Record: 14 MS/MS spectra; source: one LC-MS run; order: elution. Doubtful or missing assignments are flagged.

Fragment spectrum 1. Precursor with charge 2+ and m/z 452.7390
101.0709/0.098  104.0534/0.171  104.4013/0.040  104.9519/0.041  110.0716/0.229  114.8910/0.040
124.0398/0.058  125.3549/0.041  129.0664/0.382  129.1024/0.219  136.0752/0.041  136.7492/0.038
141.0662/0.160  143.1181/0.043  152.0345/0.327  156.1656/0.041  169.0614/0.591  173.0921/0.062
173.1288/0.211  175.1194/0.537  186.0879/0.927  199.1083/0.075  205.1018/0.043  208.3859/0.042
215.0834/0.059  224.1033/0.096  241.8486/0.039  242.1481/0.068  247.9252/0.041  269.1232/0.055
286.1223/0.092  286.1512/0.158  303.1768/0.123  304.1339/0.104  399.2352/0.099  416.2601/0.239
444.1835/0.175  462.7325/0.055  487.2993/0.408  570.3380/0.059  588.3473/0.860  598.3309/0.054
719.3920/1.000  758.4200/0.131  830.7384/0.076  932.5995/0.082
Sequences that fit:
#1 GQMTALQR, 0.99
PTMs: none
Calculated monoisotopic mass: 903.4596 Da
Share of listed intensity explained: 66%
Fragment annotation: imm Q (101.0709), imm M (104.0534), b2-NH3 (169.0614), int. TA (173.0921), y1 (175.1194), b2 (186.0879), int. LQ (242.1481), int. MTA-H2O (286.1223), y2-NH3 (286.1512), y2 (303.1768), int. MTA (304.1339), y3-NH3 (399.2352), y3 (416.2601), y4 (487.2993), y5-H2O (570.3380), y5 (588.3473), y6 (719.3920)

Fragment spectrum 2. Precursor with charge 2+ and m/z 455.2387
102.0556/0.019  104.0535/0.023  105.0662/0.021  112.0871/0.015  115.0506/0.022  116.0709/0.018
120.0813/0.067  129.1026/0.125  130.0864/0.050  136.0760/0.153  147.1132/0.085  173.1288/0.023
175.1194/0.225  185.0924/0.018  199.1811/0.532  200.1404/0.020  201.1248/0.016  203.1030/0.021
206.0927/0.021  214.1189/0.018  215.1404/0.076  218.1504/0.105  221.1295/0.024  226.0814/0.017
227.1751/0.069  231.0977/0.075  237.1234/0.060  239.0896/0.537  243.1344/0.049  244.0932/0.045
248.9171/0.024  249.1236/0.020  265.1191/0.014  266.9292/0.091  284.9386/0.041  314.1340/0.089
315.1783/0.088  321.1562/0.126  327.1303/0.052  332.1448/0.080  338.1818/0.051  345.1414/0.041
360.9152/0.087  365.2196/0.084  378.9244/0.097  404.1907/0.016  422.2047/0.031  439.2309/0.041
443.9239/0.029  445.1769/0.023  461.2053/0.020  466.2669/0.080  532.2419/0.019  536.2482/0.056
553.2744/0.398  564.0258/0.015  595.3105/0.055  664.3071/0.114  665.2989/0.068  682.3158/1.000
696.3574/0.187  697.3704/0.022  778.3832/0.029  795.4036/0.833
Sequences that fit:
#1 GGVTETFAK, 0.90
PTMs: none
Calculated monoisotopic mass: 908.4603 Da
Share of listed intensity explained: 14%
Fragment annotation: imm E (102.0556), b2 (115.0506), imm F (120.0813), y1-H2O (129.1026), y1-NH3 (130.0864), y1 (147.1132), y2-H2O (200.1404), y2-NH3 (201.1248), b3 (214.1189), y2 (218.1504), y3 (365.2196), y4 (466.2669), y5 (595.3105), y6 (696.3574)

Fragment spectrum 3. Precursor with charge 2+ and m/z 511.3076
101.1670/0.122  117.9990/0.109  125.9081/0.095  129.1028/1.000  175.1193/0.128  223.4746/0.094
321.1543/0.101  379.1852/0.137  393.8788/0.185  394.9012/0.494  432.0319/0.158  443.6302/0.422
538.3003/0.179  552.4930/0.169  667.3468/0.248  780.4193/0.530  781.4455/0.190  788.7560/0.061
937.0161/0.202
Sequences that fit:
#1 KLIETVYR, 0.99
PTMs: none
Calculated monoisotopic mass: 1020.5968 Da
Share of listed intensity explained: 26%
Fragment annotation: y1 (175.1193), y2-NH3 (321.1543), y4 (538.3003), y5 (667.3468), y6 (780.4193)

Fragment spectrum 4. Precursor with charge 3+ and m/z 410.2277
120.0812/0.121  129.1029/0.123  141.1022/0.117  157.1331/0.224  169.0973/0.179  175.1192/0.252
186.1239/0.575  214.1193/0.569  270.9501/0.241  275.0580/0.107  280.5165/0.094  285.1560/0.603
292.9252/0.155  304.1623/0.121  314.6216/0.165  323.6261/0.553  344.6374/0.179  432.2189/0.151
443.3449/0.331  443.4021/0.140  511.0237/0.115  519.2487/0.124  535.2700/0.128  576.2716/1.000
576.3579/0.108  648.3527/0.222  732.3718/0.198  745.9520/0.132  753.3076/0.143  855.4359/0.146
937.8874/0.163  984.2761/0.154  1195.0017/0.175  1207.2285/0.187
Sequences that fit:
#1 NVAIVGVGSQER, 0.99
PTMs: none
Calculated monoisotopic mass: 1227.6571 Da
Share of listed intensity explained: 45%
Fragment annotation: y1 (175.1192), a2 (186.1239), b2 (214.1193), b3 (285.1560), y2 (304.1623), y3 (432.2189), y4 (519.2487), y5 (576.2716), y7 (732.3718)

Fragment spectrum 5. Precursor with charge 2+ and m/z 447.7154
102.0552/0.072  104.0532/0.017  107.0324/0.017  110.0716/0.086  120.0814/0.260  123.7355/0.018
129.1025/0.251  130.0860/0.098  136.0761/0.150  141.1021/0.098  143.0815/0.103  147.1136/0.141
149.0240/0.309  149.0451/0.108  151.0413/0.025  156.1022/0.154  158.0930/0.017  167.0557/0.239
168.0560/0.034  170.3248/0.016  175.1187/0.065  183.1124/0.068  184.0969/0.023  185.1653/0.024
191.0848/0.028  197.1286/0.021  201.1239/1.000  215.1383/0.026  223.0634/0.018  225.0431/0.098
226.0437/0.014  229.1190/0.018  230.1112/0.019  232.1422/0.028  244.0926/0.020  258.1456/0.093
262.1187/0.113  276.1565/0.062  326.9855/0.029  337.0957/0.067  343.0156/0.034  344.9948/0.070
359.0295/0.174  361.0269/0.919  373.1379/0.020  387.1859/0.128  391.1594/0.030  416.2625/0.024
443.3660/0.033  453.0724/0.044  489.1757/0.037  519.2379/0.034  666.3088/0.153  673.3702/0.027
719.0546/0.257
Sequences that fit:
#1 DIFNEEK, 0.90
PTMs: none
Calculated monoisotopic mass: 893.4131 Da
Share of listed intensity explained: 39%
Fragment annotation: imm E (102.0552), imm F (120.0814), y1-H2O (129.1025), y1-NH3 (130.0860), y1 (147.1136), a2 (201.1239), b2 (229.1190), y2-H2O (258.1456), y2 (276.1565), int. NEE (373.1379), y3-H2O (387.1859), int. FNE (391.1594), y4 (519.2379), y5 (666.3088)

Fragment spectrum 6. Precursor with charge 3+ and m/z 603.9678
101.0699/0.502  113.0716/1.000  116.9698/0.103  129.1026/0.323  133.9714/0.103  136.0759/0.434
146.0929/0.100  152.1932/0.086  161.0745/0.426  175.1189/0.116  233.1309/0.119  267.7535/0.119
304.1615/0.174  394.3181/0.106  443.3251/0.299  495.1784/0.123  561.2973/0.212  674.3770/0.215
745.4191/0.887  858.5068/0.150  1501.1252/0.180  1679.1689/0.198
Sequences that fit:
#1 GMQQGESAYLALKEER, 0.90
PTMs: none
Calculated monoisotopic mass: 1808.8727 Da
Share of listed intensity explained: 52%
Fragment annotation: imm Q (101.0699), imm Y (136.0759), a2 (161.0745), y1 (175.1189), y2 (304.1615), y4 (561.2973), y5 (674.3770), y6 (745.4191), y7 (858.5068)

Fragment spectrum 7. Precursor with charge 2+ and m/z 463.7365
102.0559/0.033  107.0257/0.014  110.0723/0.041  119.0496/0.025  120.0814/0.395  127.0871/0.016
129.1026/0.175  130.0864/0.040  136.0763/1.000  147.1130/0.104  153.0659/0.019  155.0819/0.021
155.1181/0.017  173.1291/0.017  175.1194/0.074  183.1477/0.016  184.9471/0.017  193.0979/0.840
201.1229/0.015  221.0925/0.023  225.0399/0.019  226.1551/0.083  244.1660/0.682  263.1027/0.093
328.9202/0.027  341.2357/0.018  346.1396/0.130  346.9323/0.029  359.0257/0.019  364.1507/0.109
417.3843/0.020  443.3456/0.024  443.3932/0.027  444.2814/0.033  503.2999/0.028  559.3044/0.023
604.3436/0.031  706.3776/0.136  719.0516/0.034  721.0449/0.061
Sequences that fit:
#1 GYFDTVPK, 0.99
PTMs: none
Calculated monoisotopic mass: 925.4545 Da
Share of listed intensity explained: 86%
Fragment annotation: imm F (120.0814), y1-H2O (129.1026), y1-NH3 (130.0864), imm Y (136.0763), y1 (147.1130), int. TV-CO (173.1291), a2 (193.0979), int. TV (201.1229), b2 (221.0925), y2-H2O (226.1551), y2 (244.1660), int. FD (263.1027), int. FDT-H2O (346.1396), int. FDT (364.1507), y4 (444.2814), y5 (559.3044), y6 (706.3776)

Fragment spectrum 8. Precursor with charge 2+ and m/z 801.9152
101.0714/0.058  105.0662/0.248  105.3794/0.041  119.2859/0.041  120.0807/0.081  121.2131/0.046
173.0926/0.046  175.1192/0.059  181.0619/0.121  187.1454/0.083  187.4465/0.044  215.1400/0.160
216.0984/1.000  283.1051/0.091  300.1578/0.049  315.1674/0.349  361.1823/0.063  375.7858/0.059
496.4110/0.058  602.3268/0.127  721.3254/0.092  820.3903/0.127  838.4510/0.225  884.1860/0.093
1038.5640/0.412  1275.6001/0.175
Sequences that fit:
#1 TLLPDGSVVQAESMR, 0.90
PTMs: none
Calculated monoisotopic mass: 1601.8083 Da
Share of listed intensity explained: 19%
Fragment annotation: imm Q (101.0714), y1 (175.1192), a2 (187.1454), b2 (215.1400), y6 (721.3254), y7 (820.3903), y12 (1275.6001)

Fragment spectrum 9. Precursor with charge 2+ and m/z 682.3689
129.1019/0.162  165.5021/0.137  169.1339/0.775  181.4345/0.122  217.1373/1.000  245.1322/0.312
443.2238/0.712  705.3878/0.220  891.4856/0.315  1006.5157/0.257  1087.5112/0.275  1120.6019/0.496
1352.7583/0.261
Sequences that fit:
#1 IMLDSVTTNLTR, 0.90
PTMs: none
Calculated monoisotopic mass: 1362.7177 Da
Share of listed intensity explained: 42%
Fragment annotation: a2 (217.1373), b2 (245.1322), y6 (705.3878), y8 (891.4856), y9 (1006.5157)

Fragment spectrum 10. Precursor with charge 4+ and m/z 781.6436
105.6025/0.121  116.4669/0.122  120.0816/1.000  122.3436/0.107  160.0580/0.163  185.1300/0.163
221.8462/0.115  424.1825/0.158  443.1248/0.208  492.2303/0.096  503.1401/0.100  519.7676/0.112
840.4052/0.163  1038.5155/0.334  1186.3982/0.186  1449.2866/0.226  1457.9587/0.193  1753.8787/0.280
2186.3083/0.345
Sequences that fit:
#1 IAINEGDEVKVSEIPADGTFPTATTQYEK, 0.60
Fragment annotation: imm F (120.0816), b2 (185.1300), y9^2 (519.7676), y7 (840.4052), y9 (1038.5155)

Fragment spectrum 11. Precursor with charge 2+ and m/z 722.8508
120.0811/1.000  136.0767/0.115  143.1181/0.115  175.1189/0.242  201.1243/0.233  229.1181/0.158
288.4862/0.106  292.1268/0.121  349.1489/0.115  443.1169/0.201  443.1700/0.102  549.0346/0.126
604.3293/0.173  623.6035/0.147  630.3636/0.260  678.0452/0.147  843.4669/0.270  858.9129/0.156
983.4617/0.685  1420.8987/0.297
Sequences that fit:
#1 SGFGIYTDMNAIR, 0.90
PTMs: none
Calculated monoisotopic mass: 1443.6816 Da
Share of listed intensity explained: 51%
Fragment annotation: imm F (120.0811), imm Y (136.0767), y1 (175.1189), b3 (292.1268), b4 (349.1489), y5 (604.3293), y8 (983.4617)

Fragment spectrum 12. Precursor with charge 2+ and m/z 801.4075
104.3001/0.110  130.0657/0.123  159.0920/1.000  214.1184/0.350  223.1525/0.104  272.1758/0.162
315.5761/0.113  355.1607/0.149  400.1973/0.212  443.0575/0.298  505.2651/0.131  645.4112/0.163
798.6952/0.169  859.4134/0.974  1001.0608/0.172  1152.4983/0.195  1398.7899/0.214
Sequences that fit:
#1 VNWIMVPEQAASEK, 0.90
PTMs: none
Calculated monoisotopic mass: 1600.7919 Da
Share of listed intensity explained: 61%
Fragment annotation: imm W (159.0920), b2 (214.1184), int. PEQ (355.1607), b3 (400.1973), y5 (505.2651), y8 (859.4134)

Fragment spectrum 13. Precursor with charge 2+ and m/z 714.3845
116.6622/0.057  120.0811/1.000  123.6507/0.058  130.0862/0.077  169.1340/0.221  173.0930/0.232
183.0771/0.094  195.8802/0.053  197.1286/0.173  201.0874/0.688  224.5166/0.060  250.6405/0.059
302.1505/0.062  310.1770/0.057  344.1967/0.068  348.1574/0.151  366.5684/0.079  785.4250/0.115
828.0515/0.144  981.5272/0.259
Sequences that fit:
#1 EAFVPVFLGSAYK, 0.90
PTMs: none
Calculated monoisotopic mass: 1426.7497 Da
Share of listed intensity explained: 85%
Fragment annotation: imm F (120.0811), y1-NH3 (130.0862), int. VP-CO (169.1340), a2 (173.0930), b2-H2O (183.0771), int. VP (197.1286), b2 (201.0874), y2 (310.1770), int. FVP (344.1967), b3 (348.1574), y7 (785.4250), y9 (981.5272)

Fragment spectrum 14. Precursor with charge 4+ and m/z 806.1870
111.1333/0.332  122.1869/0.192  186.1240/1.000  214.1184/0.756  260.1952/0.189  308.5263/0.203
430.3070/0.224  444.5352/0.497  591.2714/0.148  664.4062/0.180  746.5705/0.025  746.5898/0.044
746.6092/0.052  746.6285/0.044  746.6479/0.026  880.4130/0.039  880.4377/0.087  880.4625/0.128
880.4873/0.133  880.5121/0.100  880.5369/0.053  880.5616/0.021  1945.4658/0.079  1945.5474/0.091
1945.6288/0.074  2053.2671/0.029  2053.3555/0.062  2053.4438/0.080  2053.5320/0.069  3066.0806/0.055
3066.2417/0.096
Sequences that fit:
#1 NVLSFVAAADEVVIITTSEPTAITDAYGIIK, 0.60
Fragment annotation: a2 (186.1240), b2 (214.1184), y2 (260.1952), y4 (430.3070), y6 (664.4062), y8 (880.4873)

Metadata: enzyme=trypsin. The experiment used Q Exactive as its mass spectrometer.